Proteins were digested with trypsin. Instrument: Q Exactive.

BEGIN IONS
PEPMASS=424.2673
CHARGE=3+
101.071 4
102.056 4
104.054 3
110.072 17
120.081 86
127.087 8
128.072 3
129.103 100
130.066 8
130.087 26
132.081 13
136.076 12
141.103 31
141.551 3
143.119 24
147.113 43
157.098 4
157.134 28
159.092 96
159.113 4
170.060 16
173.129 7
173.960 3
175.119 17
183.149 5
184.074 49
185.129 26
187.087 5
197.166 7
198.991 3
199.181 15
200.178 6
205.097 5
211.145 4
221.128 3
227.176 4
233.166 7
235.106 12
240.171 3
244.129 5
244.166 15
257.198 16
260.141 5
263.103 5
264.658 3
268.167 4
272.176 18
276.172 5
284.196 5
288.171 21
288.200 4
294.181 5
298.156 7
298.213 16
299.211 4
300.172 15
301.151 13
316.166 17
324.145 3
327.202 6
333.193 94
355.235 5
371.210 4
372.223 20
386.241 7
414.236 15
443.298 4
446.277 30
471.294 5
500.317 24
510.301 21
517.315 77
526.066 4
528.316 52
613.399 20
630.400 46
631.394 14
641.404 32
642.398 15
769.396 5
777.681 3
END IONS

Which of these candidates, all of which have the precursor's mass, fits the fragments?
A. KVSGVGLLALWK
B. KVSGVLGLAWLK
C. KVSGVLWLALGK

Final answer: A, KVSGVGLLALWK. Matching the b and y ions to the spectrum gives 10 for A, 7 for B and 4 for C.

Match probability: 99%
Ion assignments:
129.103 → y1-H2O
130.087 → y1-NH3
147.113 → y1
157.098 → int GV
157.134 → int LA-CO
159.092 → imm(W)
185.129 → int LA
199.181 → int LL-CO
200.178 → a2
211.145 → b2-NH3
227.176 → int LL
244.129 → int VSG
264.658 → b6^2
272.176 → int LW-CO
284.196 → int GLL
298.213 → int LLA
300.172 → int LW
301.151 → int SGVG
316.166 → y2-NH3
327.202 → int GVGL
333.193 → y2
355.235 → int GLLA
371.210 → int ALW
372.223 → b4
443.298 → a5
446.277 → y3
471.294 → b5
500.317 → a6
510.301 → b6-H2O
517.315 → y4
528.316 → b6
630.400 → y5
641.404 → b7